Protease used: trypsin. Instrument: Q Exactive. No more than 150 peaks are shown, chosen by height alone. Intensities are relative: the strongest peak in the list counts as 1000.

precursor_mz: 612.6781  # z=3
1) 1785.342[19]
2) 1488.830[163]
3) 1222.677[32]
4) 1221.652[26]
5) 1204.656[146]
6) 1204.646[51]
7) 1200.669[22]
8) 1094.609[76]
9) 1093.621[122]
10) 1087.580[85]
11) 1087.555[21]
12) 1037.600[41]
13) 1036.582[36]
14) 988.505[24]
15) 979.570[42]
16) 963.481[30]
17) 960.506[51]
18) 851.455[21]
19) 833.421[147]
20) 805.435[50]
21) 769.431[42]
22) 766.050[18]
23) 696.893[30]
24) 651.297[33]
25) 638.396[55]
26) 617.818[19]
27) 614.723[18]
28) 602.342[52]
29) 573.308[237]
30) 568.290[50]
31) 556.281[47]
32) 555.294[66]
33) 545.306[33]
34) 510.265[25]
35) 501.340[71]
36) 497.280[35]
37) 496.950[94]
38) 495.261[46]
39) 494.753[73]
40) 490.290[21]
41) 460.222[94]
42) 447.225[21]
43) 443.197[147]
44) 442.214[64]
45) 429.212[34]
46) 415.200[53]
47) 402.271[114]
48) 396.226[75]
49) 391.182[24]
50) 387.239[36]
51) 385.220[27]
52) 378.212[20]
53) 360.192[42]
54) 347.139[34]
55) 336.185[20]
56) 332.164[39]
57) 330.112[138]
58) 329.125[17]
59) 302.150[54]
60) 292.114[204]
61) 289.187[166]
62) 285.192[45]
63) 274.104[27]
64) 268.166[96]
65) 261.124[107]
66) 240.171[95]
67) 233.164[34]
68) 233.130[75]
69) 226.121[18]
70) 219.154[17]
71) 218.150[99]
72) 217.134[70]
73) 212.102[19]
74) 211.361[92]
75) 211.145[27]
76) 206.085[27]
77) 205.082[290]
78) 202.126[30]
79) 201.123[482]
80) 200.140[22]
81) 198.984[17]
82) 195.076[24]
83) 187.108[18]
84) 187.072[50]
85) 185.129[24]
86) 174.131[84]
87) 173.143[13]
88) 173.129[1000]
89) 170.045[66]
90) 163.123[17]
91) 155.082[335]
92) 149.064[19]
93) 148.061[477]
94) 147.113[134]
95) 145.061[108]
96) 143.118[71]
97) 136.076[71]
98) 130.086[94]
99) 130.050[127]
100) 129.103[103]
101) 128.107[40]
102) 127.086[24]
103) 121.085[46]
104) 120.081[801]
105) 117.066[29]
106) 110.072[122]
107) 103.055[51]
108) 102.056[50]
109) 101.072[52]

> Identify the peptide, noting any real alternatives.
SIFPGIQGGPLMHVIAAK
Estimated probability: 0.99
Not ruled out: none

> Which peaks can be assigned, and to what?
* 173.129 = a2
* 120.081 = immonium F
* 201.123 = b2
* 289.187 = y3
* 1488.830 = y15
* 147.113 = y1
* 1093.621 = y11
* 110.072 = immonium H
* 402.271 = y4
* 129.103 = y1-18
* 218.150 = y2
* 268.166 = internal PGI
* 496.950 = y15^3
* 130.086 = y1-17
* 174.131 = a2 iso1
* 396.226 = internal PGIQ
* 501.340 = y5
* 638.396 = y6
* 302.150 = internal FPG
* 101.072 = immonium Q
* 1204.646 = y12-17
* 121.085 = immonium F iso1
* 769.431 = y7
* 979.570 = y9
* 1036.582 = y10
* 202.126 = b2 iso1
* 385.220 = y7^2
* 510.265 = internal PGIQGG
* 200.140 = y2-18
* 490.290 = y9^2
* 212.102 = internal GGP
* 219.154 = y2 iso1